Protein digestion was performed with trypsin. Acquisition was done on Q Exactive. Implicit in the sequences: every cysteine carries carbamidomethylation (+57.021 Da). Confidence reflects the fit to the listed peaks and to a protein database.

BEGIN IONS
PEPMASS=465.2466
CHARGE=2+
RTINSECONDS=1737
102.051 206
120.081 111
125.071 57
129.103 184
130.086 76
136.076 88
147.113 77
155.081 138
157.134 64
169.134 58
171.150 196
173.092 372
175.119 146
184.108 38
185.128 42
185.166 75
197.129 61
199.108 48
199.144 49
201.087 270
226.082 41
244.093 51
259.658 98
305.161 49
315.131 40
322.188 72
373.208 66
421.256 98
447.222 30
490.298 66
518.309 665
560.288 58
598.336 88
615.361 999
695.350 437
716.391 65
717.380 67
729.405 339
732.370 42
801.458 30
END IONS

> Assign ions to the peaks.
120.081,imm. F
169.134,PV-CO internal
173.092,a_2
175.119,y_1
197.129,PV internal
201.087,b_2
226.082,EN-H2O internal
244.093,EN internal
259.658,y_4(2+)
305.161,y_2-NH3
315.131,b_3
322.188,y_2
421.256,y_3
518.309,y_4
598.336,y_5-NH3
615.361,y_5
729.405,y_6

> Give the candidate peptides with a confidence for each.
AENPPVFR [0.99]

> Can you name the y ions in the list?
y1, y2, y3, y4, y5 and y6.

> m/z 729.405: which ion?
The identity of the m/z 729.405 peak is y_6: the last 6 residues (NPPVFR), charge 1+.

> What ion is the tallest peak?
m/z 615.361 represents y_5, namely the last 5 residues (PPVFR), charge 1+.

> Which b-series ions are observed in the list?
b2 and b3.